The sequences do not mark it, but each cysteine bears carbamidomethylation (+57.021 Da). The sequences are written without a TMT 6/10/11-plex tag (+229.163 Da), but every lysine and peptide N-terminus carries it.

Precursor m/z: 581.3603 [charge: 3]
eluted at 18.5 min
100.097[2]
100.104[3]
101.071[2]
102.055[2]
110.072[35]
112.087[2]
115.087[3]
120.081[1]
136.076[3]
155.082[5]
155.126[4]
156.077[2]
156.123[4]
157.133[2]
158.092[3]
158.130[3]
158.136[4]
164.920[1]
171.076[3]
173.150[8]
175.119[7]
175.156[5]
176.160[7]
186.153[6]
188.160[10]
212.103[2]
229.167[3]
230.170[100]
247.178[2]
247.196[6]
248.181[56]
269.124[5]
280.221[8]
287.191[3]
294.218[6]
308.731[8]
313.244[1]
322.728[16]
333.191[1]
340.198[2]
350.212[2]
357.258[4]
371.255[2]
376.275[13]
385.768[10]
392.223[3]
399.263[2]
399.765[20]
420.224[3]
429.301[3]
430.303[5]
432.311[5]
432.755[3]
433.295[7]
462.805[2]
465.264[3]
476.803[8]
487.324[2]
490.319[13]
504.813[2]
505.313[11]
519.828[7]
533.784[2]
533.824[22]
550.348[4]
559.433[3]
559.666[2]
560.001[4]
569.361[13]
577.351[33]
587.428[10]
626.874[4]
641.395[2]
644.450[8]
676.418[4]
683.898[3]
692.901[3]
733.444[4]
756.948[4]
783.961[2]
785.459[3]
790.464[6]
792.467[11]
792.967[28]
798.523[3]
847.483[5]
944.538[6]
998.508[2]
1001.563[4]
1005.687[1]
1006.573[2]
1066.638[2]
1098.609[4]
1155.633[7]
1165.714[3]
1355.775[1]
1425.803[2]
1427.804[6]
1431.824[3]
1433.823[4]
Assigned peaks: 376.275 y1; 433.295 y2; 490.319 y3; 577.351 y4; 676.418 y5; 733.444 y6; 790.464 y7; 847.483 y8; 944.538 y9; 1001.563 y10; 1098.609 y11; 1155.633 y12; 587.428 b1; 294.218 b1 2+; 644.450 b2; 322.728 b2 2+; 371.255 b3 2+; 798.523 b4; 399.765 b4 2+; 476.803 b6 2+; 505.313 b7 2+; 1066.638 b8; 533.824 b8 2+; 1165.714 b9; 626.874 b10 2+; 683.898 b12 2+; 559.433 a1; 212.103 GPG internal; 269.124 GPGG internal; 230.170 intact tag
First choice: KGPGPGGGVSGGK (0.90)
Precursor mass error: +7.8 ppm
Share of listed intensity explained: 47%
Cleavages seen: 12 of 12
Protein: Arf-GAP domain and FG repeat-containing protein 2 (AGFG2, O95081)
Taxon: Homo sapiens
Measured neutral mass: 1741.059 Da
Residues the ladder does not order: none

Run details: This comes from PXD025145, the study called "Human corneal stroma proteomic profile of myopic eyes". The sample originates from Homo sapiens. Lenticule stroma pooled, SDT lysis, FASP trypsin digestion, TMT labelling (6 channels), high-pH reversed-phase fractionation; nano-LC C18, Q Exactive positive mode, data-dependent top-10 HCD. Sample conditions: run type: fraction series; material: corneal stroma tissue (surgical lenticule); clinical group: myopia; tmt channels: low myopia (3 pools) and high myopia (3 pools); fraction: fraction 14. The peptides result from digestion with trypsin. Fragmentation was carried out by HCD, with Q Exactive as the instrument.